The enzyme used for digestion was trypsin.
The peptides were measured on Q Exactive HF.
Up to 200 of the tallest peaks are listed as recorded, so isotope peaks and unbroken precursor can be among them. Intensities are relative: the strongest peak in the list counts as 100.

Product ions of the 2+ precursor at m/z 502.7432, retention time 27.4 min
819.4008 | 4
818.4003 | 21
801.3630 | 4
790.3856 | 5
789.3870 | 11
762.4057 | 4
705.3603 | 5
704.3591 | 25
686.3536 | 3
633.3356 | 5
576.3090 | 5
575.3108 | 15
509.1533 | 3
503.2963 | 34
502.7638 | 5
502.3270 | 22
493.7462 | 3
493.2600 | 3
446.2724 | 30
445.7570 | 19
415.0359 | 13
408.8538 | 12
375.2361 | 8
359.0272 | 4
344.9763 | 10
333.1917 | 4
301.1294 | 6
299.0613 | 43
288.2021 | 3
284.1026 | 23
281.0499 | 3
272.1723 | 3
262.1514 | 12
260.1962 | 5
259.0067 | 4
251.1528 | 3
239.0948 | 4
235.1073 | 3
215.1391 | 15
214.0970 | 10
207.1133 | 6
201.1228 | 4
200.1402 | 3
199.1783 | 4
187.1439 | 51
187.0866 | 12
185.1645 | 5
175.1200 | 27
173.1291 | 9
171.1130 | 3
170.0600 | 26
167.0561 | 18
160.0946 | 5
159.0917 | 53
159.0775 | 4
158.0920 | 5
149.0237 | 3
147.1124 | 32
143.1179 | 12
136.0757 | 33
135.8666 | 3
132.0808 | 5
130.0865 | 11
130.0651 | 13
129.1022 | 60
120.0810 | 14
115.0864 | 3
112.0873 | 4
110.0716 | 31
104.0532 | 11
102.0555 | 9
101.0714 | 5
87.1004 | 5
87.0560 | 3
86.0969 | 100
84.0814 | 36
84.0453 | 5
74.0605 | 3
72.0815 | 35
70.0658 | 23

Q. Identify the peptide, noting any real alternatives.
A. WNEEAISR
Certainty: very strong, 99%
Competing matches: none

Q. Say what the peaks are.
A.
immonium E-H2O 84.05
immonium L/I 86.10
immonium N 87.06
immonium L/I iso1 87.10
immonium E 102.06
immonium R-NH3 112.09
y1-NH3 158.09
immonium W 159.09
immonium W iso1 160.09
y1 175.12
y2 262.15
b2-NH3 284.10
b2 301.13
y3 375.24
y4 446.27
y5 575.31
y5 iso1 576.31
y6-H2O 686.35
y6 704.36
y6 iso1 705.36
y7 818.40
y7 iso1 819.40